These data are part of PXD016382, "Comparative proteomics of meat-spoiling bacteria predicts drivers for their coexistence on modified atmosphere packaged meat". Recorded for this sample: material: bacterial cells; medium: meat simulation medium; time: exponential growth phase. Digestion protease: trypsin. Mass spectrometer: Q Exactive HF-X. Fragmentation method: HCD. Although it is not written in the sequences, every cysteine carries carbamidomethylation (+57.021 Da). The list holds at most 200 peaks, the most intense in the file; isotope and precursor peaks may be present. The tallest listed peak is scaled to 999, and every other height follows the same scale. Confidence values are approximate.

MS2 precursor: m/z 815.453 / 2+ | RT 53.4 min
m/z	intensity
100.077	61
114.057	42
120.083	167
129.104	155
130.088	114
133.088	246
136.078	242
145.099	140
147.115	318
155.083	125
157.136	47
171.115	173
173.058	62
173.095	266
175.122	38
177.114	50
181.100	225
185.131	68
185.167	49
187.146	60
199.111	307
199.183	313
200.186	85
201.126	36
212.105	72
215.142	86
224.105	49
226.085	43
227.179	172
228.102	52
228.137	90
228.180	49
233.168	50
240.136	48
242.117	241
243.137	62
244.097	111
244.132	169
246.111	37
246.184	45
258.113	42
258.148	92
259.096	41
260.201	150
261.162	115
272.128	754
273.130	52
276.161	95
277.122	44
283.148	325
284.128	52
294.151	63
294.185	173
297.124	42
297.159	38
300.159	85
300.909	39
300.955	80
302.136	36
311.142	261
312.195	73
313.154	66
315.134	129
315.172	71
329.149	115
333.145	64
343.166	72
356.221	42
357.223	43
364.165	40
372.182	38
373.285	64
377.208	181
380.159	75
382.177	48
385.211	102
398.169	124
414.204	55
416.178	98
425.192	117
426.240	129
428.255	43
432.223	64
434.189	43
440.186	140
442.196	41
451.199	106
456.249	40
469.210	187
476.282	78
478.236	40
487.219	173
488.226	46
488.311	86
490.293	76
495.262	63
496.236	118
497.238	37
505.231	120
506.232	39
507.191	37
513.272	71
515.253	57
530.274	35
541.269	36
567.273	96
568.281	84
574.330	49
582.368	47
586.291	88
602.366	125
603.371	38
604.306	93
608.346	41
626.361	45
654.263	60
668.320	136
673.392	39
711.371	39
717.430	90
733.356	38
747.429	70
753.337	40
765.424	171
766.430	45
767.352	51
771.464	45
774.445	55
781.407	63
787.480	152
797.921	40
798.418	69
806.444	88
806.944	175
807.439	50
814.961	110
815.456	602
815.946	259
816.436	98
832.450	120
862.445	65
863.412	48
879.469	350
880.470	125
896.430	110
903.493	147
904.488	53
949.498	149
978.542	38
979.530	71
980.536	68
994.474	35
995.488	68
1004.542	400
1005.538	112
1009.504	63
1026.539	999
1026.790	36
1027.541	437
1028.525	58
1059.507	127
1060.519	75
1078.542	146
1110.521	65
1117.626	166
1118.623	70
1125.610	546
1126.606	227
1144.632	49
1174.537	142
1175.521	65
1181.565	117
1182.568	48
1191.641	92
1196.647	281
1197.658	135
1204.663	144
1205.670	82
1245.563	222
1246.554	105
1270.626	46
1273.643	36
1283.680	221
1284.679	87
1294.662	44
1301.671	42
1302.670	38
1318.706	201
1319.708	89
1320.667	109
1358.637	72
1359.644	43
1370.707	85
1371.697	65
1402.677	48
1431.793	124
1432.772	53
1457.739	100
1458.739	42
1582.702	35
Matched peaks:
mz,ion
129.104,y1-H2O
130.088,y1-NH3
147.115,y1
171.115,a2
181.100,b2-H2O
199.111,b2
258.148,y2-H2O
276.161,y2
294.185,b3-H2O
297.159,LNS-H2O internal
312.195,b3
315.172,LNS internal
343.166,DNL internal
377.208,y3
414.204,ADNL internal
426.240,b4
428.255,LNSL internal
456.249,DNLL internal
490.293,y4
495.262,b5-H2O
513.272,b5
608.346,b6-H2O
626.361,b6
717.430,y6
806.444,precursor-H2O^2+
806.944,precursor-NH3^2+
807.439,precursor-NH3^2+ 13C
832.450,y7
903.493,y8
1004.542,y9
1005.538,y9 13C
1009.504,b10-H2O
1117.626,y10
1118.623,y10 13C
1204.663,y11
1205.670,y11 13C
1301.671,y12-NH3
1302.670,y12-NH3 13C
1318.706,y12
1319.708,y12 13C
1431.793,y13
Matches:
  PTLNSLTADNLLTEK 0.99
Molecular formula: C70H120N18O26
Theoretical neutral mass: 1628.8621 Da
Explained intensity: 22%
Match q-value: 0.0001
Another precursor seems to contribute: ATSSSAVFNYNDILK (2+), giving b2 173.095, y2 260.201, y3 373.285, y4 488.311, b6 505.231, b7 604.306, y6 765.424, y7 879.469, y8 1026.539, y9 1125.610, y10 1196.647, y11 1283.680, y12 1370.707, y13 1457.739